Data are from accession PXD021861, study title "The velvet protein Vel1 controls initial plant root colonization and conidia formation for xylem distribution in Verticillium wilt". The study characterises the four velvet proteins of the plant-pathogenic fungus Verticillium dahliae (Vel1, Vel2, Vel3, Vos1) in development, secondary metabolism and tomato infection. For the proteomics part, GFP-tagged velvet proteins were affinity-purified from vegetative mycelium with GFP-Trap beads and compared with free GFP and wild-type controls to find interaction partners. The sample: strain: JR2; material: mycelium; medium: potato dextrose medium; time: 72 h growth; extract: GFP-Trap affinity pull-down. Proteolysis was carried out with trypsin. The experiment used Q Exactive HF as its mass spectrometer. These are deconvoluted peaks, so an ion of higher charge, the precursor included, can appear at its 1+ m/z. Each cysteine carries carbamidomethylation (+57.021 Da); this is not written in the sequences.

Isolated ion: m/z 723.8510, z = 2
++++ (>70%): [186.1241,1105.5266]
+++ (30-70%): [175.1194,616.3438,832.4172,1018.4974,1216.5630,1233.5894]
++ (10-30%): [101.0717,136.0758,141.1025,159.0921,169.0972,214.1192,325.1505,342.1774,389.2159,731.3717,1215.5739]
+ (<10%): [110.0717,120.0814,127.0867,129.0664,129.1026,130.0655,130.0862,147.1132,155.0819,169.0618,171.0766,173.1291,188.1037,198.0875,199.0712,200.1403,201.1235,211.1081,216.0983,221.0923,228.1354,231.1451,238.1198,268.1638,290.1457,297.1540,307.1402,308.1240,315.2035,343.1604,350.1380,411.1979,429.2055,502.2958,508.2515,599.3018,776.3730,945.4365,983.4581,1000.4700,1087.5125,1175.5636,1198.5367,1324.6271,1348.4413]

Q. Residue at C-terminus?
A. Arginine, symbol R.

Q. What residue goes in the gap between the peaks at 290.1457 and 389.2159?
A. The spacing comes out at 99.0702. That corresponds to valine (V), residue mass 99.0684.

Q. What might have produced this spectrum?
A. NVQSWTDNLVDR - confident, 99%

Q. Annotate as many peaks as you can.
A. 175.12 y1 +R; 290.15 y2 +D; 389.22 y3 +V; 502.30 y4 +L; 616.34 y5 +N; 731.37 y6 +D; 832.42 y7 +T; 1018.50 y8 +W; 1105.53 y9 +S; 1233.59 y10 +Q; 214.12 b2 +NV; 342.18 b3 +Q; 429.21 b4 +S; 1087.51 y9-H2O; 1215.57 y10-H2O; 1216.56 y10-NH3; 325.15 b3-NH3; 411.20 b4-H2O; 186.12 a2; 188.10 internal-QS-CO; 198.09 internal-QS-H2O; 200.14 internal-VQ-CO; 216.10 internal-QS; 228.14 internal-VQ; 343.16 internal-DNL; 101.07 imm(Q); 159.09 imm(W)

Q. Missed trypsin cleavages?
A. None were missed.

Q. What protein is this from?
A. Uncharacterized protein (BJF96_g8977, A0A2J8BSG9), residues 642 to 653.

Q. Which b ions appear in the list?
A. b2, b3 and b4.

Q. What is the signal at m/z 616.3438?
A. At m/z 616.3438 the ion is y5, which denotes the last 5 residues (NLVDR), charge 1+.